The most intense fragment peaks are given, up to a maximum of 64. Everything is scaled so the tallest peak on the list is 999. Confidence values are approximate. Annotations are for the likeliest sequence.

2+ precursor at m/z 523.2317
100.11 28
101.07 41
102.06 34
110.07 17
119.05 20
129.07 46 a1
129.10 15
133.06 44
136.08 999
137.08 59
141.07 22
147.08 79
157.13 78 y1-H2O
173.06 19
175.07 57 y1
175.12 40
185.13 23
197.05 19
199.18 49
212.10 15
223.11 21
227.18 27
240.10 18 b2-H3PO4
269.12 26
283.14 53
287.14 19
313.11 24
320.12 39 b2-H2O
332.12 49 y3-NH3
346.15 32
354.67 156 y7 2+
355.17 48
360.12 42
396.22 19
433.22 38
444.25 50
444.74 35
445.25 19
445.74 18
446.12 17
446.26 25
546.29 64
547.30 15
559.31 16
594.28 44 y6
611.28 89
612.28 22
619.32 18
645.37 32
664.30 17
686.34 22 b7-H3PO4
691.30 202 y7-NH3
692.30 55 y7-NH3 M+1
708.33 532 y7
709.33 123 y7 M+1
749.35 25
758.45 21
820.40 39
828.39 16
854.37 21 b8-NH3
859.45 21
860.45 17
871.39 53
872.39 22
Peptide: RT[Phospho]NASSSSR (confidence 0.80); RTNASS[Phospho]SSR (confidence 0.05); RTNAS[Phospho]SSSR (confidence 0.05)

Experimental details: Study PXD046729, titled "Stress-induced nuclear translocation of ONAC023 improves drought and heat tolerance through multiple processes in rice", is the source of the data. Taxonomy: Oryza sativa. The study asks how the rice NAC transcription factor ONAC023 is moved into the nucleus under drought and heat stress. Anti-FLAG immunoprecipitation followed by mass spectrometry was done on seedlings of a line overexpressing FLAG-tagged ONAC023 and on wild-type seedlings, after drought or heat stress, in two repeats, to find interacting proteins. Recorded for this sample: strain: Zhonghua 11 (japonica); material: seedlings; extract: anti-FLAG immunoprecipitation, in-gel trypsin digest. Acquisition instrument: LTQ Orbitrap Velos. Low-resolution MS/MS; allow 0.5 m/z on fragment masses.